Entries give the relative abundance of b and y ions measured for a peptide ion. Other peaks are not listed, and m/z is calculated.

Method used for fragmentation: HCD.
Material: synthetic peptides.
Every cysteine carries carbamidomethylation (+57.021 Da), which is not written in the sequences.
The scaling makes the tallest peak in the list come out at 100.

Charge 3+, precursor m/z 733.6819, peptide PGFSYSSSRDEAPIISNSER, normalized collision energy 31
155.081 77 b2
175.119 35 y1
302.150 30 b3
389.182 26 b4
391.194 16 y3
458.248 41 y8^2
592.269 63 y5
607.260 10 b11^2
642.778 18 b12^2
691.305 21 b13^2
705.353 100 y6
747.847 12 b14^2
780.884 32 y14^2
818.437 24 y7
824.400 31 y15^2
905.932 100 y16^2
915.489 55 y8
949.448 42 y17^2
986.527 15 y9
1051.493 31 y19^2
1284.549 25 b12

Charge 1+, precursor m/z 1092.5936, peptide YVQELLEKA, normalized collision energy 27
218.150 8 y2
263.139 5 b2
347.193 9 y3
391.198 21 b3
460.277 27 y4
520.240 69 b4
573.361 24 y5
633.324 100 b5
702.403 16 y6
746.408 64 b6
830.462 26 y7
875.451 58 b7
1003.546 16 b8

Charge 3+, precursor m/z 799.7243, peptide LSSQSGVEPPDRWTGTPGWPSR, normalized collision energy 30
175.119 11 y1
201.123 14 b2
350.182 3 y6^2
359.204 4 y3
650.831 23 y11^2
699.357 15 y6
756.871 29 y13^2
788.378 7 b8
800.405 100 y7
805.397 45 y14^2
857.426 6 y8
869.918 14 y15^2
919.453 9 y16^2
947.963 21 y17^2
958.474 7 y9
982.484 6 b10
991.479 36 y18^2
1097.511 6 b11
1099.025 9 y20^2
1142.541 8 y21^2

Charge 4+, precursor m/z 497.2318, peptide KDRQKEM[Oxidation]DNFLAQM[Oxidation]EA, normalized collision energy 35
219.098 4 y2
244.129 6 b2
349.834 4 b8^3
366.133 30 y3
387.849 5 b9^3
393.217 1 b6^2
400.230 3 b3
436.872 11 b10^3
466.735 6 b7^2
474.566 5 b11^3
494.192 3 y4
524.248 12 b8^2
528.289 5 b4
565.229 6 y5
581.269 58 b9^2
654.804 100 b10^2
678.313 2 y6
711.346 39 b11^2
746.864 32 b12^2
785.426 3 b6
810.894 11 b13^2
932.462 2 b7